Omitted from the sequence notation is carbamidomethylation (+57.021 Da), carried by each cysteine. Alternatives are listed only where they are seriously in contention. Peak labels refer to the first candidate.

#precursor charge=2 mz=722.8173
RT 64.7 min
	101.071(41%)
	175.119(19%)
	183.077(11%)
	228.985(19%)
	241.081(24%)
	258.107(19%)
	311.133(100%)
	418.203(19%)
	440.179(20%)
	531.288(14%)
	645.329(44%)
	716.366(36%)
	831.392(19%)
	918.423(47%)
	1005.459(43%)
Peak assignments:
y1 +R	175.119
y3 +NE	418.203
y4 +L	531.288
y5 +N	645.329
y6 +A	716.366
y7 +D	831.392
y8 +S	918.423
y9 +S	1005.459
b2 +[Gln->pyro-Glu]-QA	183.077
b3 +Q	311.133
b4 +E	440.179
int(QE)	258.107
imm. Q	101.071
Proposed sequence: [Gln->pyro-Glu]-QAQESSDANLNER
ID confidence: 0.99
PTMs: cyclisation to pyroglutamate on the N-terminus | Error: -1.8 ppm | Cleavages seen: 10 of 12 | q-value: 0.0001 | Organism: Caenorhabditis elegans

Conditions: Biological source: Caenorhabditis elegans. Recorded for this sample: material: whole animals, neuronal proteins labelled by TurboID; genotype: pkc-1(nj3) loss of function; pan-neuronal TurboID; time: young adult; extract: streptavidin-enriched proteins, total peptides. Peptides were produced with trypsin as the protease. Spectra were acquired by HCD fragmentation; the instrument was Q Exactive HF.